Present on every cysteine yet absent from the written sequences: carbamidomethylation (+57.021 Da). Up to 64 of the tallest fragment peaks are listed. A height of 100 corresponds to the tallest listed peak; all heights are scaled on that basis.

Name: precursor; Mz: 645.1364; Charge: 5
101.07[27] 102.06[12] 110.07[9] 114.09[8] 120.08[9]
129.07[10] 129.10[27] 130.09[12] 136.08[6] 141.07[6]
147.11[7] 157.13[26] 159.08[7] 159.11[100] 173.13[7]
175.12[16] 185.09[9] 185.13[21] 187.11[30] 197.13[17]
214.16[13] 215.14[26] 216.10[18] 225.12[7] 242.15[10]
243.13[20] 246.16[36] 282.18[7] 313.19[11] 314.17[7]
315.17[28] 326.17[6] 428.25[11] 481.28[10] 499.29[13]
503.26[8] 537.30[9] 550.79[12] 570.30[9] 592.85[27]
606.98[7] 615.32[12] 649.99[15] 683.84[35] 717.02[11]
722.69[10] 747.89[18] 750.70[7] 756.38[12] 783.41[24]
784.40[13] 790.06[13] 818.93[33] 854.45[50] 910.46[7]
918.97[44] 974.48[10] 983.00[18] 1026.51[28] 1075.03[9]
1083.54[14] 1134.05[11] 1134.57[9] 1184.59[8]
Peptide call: SVQLAIEITTNSQEAAAKHEAQRLEQEAR
Confidence: 0.99
Modifications: none; Chemical formula: C134H225N43O49; Monoisotopic mass: 3220.6436 Da; Matched intensity: 79%; Backbone bonds with an ion: 20 of 28; Order not shown by the fragments: S1-V2, I6-I8, A21-E25, Q26-E27
Assignments:
101.07,imm. Q
102.06,imm. E
110.07,imm. H
157.13,internal LA-CO
159.11,a2
175.12,y1
185.13,internal LA
187.11,b2
197.13,internal IT-H2O
214.16,internal QL-CO
215.14,internal IT
216.10,internal TN
225.12,internal IE-H2O
242.15,internal QL
243.13,internal IE
246.16,y2
313.19,internal QLA
314.17,internal AIE
315.17,b3
428.25,b4
481.28,b5-H2O
499.29,b5
503.26,y4
550.79,y9²⁺
615.32,y10²⁺
683.84,y11²⁺
722.69,y19³⁺
747.89,y12²⁺
756.38,y20³⁺
783.41,y13²⁺
790.06,y21³⁺
818.93,y14²⁺
854.45,y15²⁺
910.46,y16-NH3²⁺
918.97,y16²⁺
974.48,y17-NH3²⁺
983.00,y17²⁺
1026.51,y18²⁺
1075.03,y19-NH3²⁺
1083.54,y19²⁺
1134.05,y20²⁺
1184.59,y21²⁺

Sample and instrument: This sample is of Homo sapiens origin. Sample details: material: peripheral blood mononuclear cells; treatment: inflammatory stimulation; extract: cytoplasmic protein fraction; method: Q Exactive, shotgun LC-MS/MS. The peptides come from proteins digested with trypsin. The data were collected using HCD fragmentation.